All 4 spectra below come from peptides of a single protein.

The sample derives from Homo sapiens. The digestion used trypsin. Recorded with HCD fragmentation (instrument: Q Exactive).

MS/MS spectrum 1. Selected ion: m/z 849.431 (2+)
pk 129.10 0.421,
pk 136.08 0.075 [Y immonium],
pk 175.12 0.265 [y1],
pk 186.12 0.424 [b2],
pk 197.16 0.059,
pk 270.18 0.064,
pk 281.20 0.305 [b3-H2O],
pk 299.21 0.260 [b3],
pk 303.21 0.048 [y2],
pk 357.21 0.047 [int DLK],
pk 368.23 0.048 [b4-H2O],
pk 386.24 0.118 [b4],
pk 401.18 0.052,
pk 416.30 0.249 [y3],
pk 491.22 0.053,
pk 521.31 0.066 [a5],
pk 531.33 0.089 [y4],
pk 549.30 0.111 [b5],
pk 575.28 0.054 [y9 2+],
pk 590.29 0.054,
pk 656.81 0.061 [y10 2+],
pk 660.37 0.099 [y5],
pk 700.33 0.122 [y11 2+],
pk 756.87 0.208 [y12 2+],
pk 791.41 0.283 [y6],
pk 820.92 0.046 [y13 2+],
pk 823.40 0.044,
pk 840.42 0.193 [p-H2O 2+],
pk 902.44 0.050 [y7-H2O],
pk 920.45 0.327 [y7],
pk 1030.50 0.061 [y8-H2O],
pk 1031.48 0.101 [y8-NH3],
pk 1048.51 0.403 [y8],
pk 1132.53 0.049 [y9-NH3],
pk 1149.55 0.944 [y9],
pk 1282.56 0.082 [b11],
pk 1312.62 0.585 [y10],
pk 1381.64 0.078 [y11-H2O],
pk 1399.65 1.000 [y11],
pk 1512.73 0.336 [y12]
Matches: {"GKLSYTQQ(deam)MEDLKR": "98%"}

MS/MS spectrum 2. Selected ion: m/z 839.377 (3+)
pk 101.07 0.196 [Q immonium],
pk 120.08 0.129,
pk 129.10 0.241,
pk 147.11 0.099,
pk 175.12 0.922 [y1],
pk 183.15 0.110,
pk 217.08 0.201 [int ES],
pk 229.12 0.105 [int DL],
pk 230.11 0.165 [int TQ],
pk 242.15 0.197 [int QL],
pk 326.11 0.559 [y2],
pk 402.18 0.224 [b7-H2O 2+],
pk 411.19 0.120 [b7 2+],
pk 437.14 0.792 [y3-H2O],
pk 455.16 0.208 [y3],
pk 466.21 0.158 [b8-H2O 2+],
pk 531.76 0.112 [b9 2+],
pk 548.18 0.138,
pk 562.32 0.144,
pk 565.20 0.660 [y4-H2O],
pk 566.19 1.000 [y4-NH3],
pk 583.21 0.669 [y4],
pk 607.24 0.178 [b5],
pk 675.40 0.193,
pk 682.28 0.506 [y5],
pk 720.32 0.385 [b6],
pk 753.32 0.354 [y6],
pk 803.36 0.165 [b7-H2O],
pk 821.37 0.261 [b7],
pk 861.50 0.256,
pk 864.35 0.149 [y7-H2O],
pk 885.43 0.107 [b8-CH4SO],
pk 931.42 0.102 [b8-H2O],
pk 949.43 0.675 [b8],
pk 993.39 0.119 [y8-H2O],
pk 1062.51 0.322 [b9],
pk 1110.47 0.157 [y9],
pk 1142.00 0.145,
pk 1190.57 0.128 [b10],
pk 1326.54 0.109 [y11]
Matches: {"KM(ox)ESDLTQLQSEVEEAVQEC(triox)R": "90%"}

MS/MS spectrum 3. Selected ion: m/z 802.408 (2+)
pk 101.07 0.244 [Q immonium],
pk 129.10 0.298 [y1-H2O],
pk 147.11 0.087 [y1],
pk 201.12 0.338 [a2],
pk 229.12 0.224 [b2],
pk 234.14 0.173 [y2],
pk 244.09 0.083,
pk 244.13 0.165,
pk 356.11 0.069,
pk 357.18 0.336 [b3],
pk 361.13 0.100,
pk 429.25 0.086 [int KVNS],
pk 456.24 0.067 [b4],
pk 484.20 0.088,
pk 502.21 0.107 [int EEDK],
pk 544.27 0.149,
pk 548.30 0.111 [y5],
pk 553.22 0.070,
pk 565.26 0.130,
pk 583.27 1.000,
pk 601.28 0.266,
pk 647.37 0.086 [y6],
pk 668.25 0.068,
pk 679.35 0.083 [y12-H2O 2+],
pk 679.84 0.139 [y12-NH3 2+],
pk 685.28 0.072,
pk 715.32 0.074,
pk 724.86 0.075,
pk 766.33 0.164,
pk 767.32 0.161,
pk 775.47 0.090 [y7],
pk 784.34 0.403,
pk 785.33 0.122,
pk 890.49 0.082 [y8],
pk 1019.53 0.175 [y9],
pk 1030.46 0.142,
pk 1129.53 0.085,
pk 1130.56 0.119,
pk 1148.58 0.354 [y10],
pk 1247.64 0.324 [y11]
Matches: {"DLQVEEDKVNSLSK": "99%"}

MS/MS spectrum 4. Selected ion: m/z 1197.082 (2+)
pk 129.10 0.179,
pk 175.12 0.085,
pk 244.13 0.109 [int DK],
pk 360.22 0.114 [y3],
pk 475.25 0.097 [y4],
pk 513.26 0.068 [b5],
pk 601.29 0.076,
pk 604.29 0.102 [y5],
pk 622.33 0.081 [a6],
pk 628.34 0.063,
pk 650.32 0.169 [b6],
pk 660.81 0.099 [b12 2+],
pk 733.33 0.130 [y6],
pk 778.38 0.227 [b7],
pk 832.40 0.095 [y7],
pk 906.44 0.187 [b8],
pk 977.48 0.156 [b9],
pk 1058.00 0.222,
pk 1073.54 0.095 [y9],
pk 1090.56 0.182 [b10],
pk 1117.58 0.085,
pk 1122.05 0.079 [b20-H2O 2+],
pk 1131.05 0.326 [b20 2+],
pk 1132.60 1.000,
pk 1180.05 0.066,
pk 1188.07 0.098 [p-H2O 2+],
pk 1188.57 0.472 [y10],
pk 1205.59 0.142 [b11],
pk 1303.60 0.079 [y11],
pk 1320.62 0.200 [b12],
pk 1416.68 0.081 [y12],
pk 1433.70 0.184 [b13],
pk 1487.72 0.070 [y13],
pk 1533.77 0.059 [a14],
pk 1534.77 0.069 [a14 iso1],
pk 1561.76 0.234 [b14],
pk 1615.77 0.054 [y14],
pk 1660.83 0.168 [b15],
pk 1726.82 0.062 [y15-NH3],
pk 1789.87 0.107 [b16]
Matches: {"ALQEAHQQALDDLQVEEDKVN": "99%"}

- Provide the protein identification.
  Myosin-6 (MYH6, P13533).